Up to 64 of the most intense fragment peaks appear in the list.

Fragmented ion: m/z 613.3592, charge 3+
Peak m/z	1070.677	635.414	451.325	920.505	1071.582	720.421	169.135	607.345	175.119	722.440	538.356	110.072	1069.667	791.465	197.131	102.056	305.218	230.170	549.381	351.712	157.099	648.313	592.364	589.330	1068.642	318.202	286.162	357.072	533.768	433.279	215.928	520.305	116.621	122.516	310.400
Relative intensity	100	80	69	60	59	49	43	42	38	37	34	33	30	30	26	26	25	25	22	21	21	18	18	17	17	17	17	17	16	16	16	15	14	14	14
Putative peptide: [+304.2071]-QSSLAEPVSPSK[+304.2071], confident, 99%
PTMs: a TMTpro tag on the N-terminus and a TMTpro tag on K12
Formula: C68[13C]14H138N16[15N]4O26
Calculated mass: 1837.0442 Da
Error: +6.3 ppm
Backbone bonds with an ion: 10 of 11
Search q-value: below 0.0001
Organism: Mus musculus
Observed mass: 1837.056 Da
Ions assigned:
mz,ion
451.325,y1
538.356,y2
635.414,y3
318.202,y3^2
722.440,y4
433.279,b1
520.305,b2
607.345,b3
720.421,b4
791.465,b5
920.505,b6
589.330,b3-H2O
169.135,int(PV-CO)
197.131,int(PV)
102.056,imm. E
305.218,tag ion

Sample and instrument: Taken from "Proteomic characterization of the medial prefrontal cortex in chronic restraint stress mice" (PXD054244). The sample comes from Mus musculus. Experimental condition: material: medial prefrontal cortex. Proteins were digested with trypsin. Note that the instrument was Orbitrap Fusion Lumos.